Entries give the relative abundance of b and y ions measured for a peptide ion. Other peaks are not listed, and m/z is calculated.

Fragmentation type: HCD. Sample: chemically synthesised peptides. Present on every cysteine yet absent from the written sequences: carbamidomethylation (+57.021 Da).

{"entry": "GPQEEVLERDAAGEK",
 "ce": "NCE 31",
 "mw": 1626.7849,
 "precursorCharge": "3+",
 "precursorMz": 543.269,
 "mz": [147.113, 155.081, 276.155, 283.140, 333.177, 412.183, 438.215, 475.251, 494.757, 544.291, 590.278, 608.812, 673.333, 737.363, 988.506],
 "intensity": [500, 318, 136, 91, 91, 45, 182, 91, 227, 227, 45, 409, 999, 681, 91],
 "ion": ["y1+", "b2+", "y2+", "b3+", "y3+", "b4+", "y8++", "y5+", "y9++", "y10++", "y6+", "y11++", "y12++", "y13++", "y9+"]}

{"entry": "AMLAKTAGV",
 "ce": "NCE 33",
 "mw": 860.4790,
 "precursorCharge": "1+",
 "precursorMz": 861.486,
 "mz": [203.085, 316.169, 387.206, 475.287, 515.301, 546.325, 616.349, 659.409, 687.386],
 "intensity": [589, 999, 420, 300, 100, 160, 509, 130, 210],
 "ion": ["b2+", "b3+", "b4+", "y5+", "b5+", "y6+", "b6+", "y7+", "b7+"]}

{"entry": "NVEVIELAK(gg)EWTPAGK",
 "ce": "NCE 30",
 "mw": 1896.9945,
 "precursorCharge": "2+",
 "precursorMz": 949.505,
 "mz": [147.113, 204.134, 214.119, 275.171, 343.161, 372.224, 442.230, 473.272, 555.314, 607.830, 659.351, 684.356, 728.893, 788.394, 797.440, 842.949, 868.477, 892.483, 1030.532, 1101.569, 1214.653, 1343.695, 1456.779, 1526.785, 1555.848, 1684.891],
 "intensity": [50, 130, 569, 60, 739, 999, 569, 300, 130, 40, 190, 210, 30, 200, 90, 30, 110, 70, 360, 440, 260, 340, 290, 50, 110, 40],
 "ion": ["y1+", "y2+", "b2+", "y3+", "b3+", "y4+", "b4+", "y5+", "b5+", "y10++", "y6+", "b6+", "y12++", "y7+", "b7+", "y14++", "b8+", "y15++", "y8+", "y9+", "y10+", "y11+", "y12+", "b12+", "y13+", "y14+"]}

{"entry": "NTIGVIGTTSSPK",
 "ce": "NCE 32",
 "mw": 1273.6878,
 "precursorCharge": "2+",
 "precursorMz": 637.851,
 "mz": [147.113, 216.098, 244.166, 329.182, 331.198, 386.203, 418.230, 485.272, 519.277, 620.325, 677.346, 790.430, 889.499, 946.520, 1059.604],
 "intensity": [10, 310, 120, 90, 60, 120, 20, 40, 50, 70, 440, 509, 140, 999, 320],
 "ion": ["y1+", "b2+", "y2+", "b3+", "y3+", "b4+", "y4+", "b5+", "y5+", "y6+", "y7+", "y8+", "y9+", "y10+", "y11+"]}

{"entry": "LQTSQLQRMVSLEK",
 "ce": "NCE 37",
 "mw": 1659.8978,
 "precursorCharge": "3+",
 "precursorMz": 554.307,
 "mz": [147.113, 242.150, 276.155, 389.239, 476.271, 495.774, 552.316, 558.288, 575.340, 616.345, 659.861, 710.385, 774.414, 862.482, 990.540, 1103.624, 1318.715],
 "intensity": [999, 609, 559, 220, 450, 60, 190, 60, 70, 240, 250, 909, 100, 90, 210, 240, 70],
 "ion": ["y1+", "b2+", "y2+", "y3+", "y4+", "y8++", "y9++", "b5+", "y5+", "y10++", "y11++", "y12++", "y13++", "y7+", "y8+", "y9+", "y11+"]}

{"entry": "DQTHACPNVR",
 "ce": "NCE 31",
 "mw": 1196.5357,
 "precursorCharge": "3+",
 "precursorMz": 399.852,
 "mz": [175.119, 243.145, 244.093, 274.187, 388.230, 427.208, 477.732, 482.199, 485.283, 553.237, 645.314, 713.267, 716.351, 853.410],
 "intensity": [170, 190, 100, 210, 200, 260, 210, 40, 999, 80, 270, 30, 629, 20],
 "ion": ["y1+", "y4++", "b2+", "y2+", "y3+", "y7++", "y8++", "b4+", "y4+", "b5+", "y5+", "b6+", "y6+", "y7+"]}

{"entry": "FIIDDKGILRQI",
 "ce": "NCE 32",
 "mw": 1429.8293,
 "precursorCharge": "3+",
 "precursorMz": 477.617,
 "mz": [132.102, 260.160, 261.160, 414.277, 416.262, 471.790, 529.304, 529.346, 585.846, 586.345, 699.451, 827.546, 942.573, 1057.600],
 "intensity": [170, 20, 150, 170, 170, 310, 250, 260, 699, 460, 999, 130, 130, 160],
 "ion": ["y1+", "y2+", "b2+", "y7++", "y3+", "y8++", "y9++", "y4+", "y10++", "b10++", "y6+", "y7+", "y8+", "y9+"]}

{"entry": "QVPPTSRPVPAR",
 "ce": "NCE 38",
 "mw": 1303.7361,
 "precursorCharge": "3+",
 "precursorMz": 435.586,
 "mz": [175.119, 228.134, 343.209, 391.735, 442.259, 481.775, 490.785, 530.301, 539.312, 588.846, 766.421, 980.564],
 "intensity": [350, 50, 60, 40, 130, 70, 799, 80, 999, 20, 30, 20],
 "ion": ["y1+", "b2+", "y3+", "y7++", "y8++", "b9++", "y9++", "b10++", "y10++", "y11++", "b7+", "y9+"]}

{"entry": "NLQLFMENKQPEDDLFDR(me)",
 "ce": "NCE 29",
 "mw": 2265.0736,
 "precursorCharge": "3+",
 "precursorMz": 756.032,
 "mz": [189.135, 226.119, 228.134, 304.162, 356.193, 451.230, 469.277, 510.735, 564.314, 616.345, 638.812, 679.341, 695.833, 747.386, 760.355, 794.368, 825.875, 899.409, 923.411, 955.951, 1019.981, 1020.463, 1148.522, 1246.625, 1276.617, 1390.660],
 "intensity": [90, 10, 190, 10, 300, 50, 110, 240, 80, 40, 50, 100, 60, 50, 80, 120, 160, 380, 60, 370, 230, 999, 100, 80, 10, 10],
 "ion": ["y1+", "y3++", "b2+", "y2+", "b3+", "y3+", "b4+", "y8++", "y4+", "b5+", "y10++", "y5+", "y11++", "b6+", "y12++", "y6+", "y13++", "y14++", "y7+", "y15++", "y16++", "y8+", "y9+", "b10+", "y10+", "y11+"]}

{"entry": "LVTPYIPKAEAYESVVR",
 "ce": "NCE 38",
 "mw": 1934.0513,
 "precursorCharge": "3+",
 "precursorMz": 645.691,
 "mz": [175.119, 213.160, 274.187, 314.207, 373.256, 460.288, 576.306, 589.330, 624.833, 681.375, 752.394, 762.906, 811.433, 823.431, 952.473, 1023.511, 1151.605, 1248.658, 1361.742, 1524.806],
 "intensity": [200, 559, 50, 80, 50, 340, 140, 260, 350, 50, 250, 20, 10, 300, 230, 509, 130, 999, 40, 20],
 "ion": ["y1+", "b2+", "y2+", "b3+", "y3+", "y4+", "y10++", "y5+", "y11++", "y12++", "y6+", "y13++", "y14++", "y7+", "y8+", "y9+", "y10+", "y11+", "y12+", "y13+"]}

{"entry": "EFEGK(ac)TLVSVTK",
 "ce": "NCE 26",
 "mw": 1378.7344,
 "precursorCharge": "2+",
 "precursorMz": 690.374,
 "mz": [147.113, 248.160, 277.118, 347.229, 406.161, 434.261, 459.287, 487.798, 533.329, 552.319, 625.853, 633.288, 646.413, 734.336, 747.461, 847.420, 917.567, 946.488, 974.588, 1103.631],
 "intensity": [80, 300, 200, 90, 60, 719, 50, 60, 310, 80, 90, 50, 330, 20, 999, 20, 140, 30, 609, 360],
 "ion": ["y1+", "y2+", "b2+", "y3+", "b3+", "y4+", "y8++", "y9++", "y5+", "y10++", "y11++", "b5+", "y6+", "b6+", "y7+", "b7+", "y8+", "b8+", "y9+", "y10+"]}

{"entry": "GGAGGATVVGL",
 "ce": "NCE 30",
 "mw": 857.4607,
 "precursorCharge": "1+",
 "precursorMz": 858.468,
 "mz": [132.102, 186.087, 243.109, 288.192, 300.130, 371.167, 472.215, 571.283, 670.352, 727.373, 801.446],
 "intensity": [120, 160, 160, 400, 320, 639, 799, 999, 320, 240, 519],
 "ion": ["y1+", "b3+", "b4+", "y3+", "b5+", "b6+", "b7+", "b8+", "b9+", "b10+", "y10+"]}

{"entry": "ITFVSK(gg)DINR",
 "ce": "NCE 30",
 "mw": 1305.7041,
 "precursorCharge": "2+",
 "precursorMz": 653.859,
 "mz": [175.119, 215.139, 289.162, 362.207, 380.209, 402.246, 423.725, 461.276, 473.259, 517.273, 546.793, 597.317, 759.411, 846.443, 905.473, 945.511, 1092.580, 1193.627],
 "intensity": [50, 190, 70, 70, 10, 100, 130, 30, 100, 150, 250, 140, 170, 999, 10, 480, 450, 110],
 "ion": ["y1+", "b2+", "y2+", "b3+", "y5++", "y3+", "y6++", "b4+", "y7++", "y4+", "y8++", "y9++", "y5+", "y6+", "b7+", "y7+", "y8+", "y9+"]}

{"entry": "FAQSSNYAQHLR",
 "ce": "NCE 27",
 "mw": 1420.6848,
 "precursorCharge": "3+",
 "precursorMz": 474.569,
 "mz": [175.119, 213.135, 219.113, 277.164, 288.203, 312.682, 347.171, 394.214, 425.262, 434.203, 451.236, 494.752, 521.235, 538.268, 553.320, 602.297, 624.358, 635.278, 637.815, 787.421, 798.342, 901.464, 988.496, 1075.528],
 "intensity": [179, 15, 507, 15, 149, 60, 89, 134, 313, 45, 149, 313, 30, 999, 358, 597, 522, 104, 597, 194, 30, 134, 149, 179],
 "ion": ["y1+", "y3++", "b2+", "y4++", "y2+", "y5++", "b3+", "y6++", "y3+", "b4+", "y7++", "y8++", "b5+", "y9++", "y4+", "y10++", "y5+", "b6+", "y11++", "y6+", "b7+", "y7+", "y8+", "y9+"]}